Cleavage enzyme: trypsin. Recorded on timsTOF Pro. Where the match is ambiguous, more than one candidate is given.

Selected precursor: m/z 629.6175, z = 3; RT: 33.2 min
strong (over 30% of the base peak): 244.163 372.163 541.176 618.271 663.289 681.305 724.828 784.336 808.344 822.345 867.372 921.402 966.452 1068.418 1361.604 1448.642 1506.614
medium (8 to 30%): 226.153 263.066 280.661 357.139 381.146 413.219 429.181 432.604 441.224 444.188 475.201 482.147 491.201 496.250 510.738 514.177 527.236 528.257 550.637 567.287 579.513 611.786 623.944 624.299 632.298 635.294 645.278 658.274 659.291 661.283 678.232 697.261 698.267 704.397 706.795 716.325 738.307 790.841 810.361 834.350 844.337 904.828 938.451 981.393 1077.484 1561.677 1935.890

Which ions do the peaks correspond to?
y_2+ +PK at 244.163 | y_4+ +DH at 496.250 | y_5+ +A at 567.287 | y_6+ +G at 624.299 | y_7+ +C(+57.02) at 784.336 | y_8+ +H at 921.402 | y_9++ +V at 510.738 | y_10+ +G at 1077.484 | y_12+ +HF at 1361.604 | y_12++ at 681.305 | y_13+ +S at 1448.642 | y_13++ at 724.828 | y_14+++ +M at 527.236 | b_6+ at 663.289 | b_7+ +F at 810.361 | b_8+ +G at 867.372 | b_9+ +V at 966.452 | b_14+ at 1506.614 | b_15++ +H at 822.345 | y_2-H2O+ at 226.153 | y_13-NH3++ at 716.325 | y_14-H2O+ at 1561.677 | b_6-H2O+ at 645.278 | a_6+ at 635.294 | a_9+ at 938.451 | prec-NH3+++ at 623.944 | int. SHF at 372.163 | int. HFGV at 441.224

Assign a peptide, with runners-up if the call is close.
(-17.03)-QPVMSHFGVHC(+57.02)GADHPK (99%)